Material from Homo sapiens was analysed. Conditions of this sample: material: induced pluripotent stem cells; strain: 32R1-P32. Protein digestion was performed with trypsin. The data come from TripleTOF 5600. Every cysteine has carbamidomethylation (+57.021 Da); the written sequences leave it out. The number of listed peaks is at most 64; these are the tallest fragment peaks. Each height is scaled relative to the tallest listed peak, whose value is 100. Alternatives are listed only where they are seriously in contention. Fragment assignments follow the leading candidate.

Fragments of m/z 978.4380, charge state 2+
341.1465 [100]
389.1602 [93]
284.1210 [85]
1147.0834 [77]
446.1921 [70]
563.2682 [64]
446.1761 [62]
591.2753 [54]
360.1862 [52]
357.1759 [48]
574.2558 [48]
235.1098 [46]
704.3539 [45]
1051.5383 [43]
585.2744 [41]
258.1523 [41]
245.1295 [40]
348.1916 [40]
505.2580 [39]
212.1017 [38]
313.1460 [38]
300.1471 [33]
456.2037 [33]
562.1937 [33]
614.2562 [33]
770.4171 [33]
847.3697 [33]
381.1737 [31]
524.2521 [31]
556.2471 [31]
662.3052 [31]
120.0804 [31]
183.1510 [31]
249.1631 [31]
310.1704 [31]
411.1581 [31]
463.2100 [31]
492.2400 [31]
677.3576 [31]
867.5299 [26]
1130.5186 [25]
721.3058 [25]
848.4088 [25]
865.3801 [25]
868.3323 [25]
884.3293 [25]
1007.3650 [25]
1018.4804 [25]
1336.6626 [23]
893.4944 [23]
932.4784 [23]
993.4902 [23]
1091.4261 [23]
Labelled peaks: 389.1602 y4, 446.1921 y5, 574.2558 y6, 721.3058 y7, 235.1098 b2, 348.1916 b3, 591.2753 b5, 704.3539 b6, 932.4784 b8, 556.2471 y6-H2O, 1007.3650 y10-NH3, 212.1017 int GPG, 341.1465 int GPGE, 357.1759 int LQD, 120.0804 immonium F
Peptide: AYLQDLVEGMDFQGPGES, 99%
PTMs: none; Elemental formula: C85H126N20O31S; Calculated mass: 1954.8619 Da; Mass error: -0.2 ppm; Matched intensity: 35%; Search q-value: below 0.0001; Source protein: Interferon regulatory factor 3 (IRF3, Q14653); Residues: 410-427; Taxon: Homo sapiens; Neutral mass: 1954.861 Da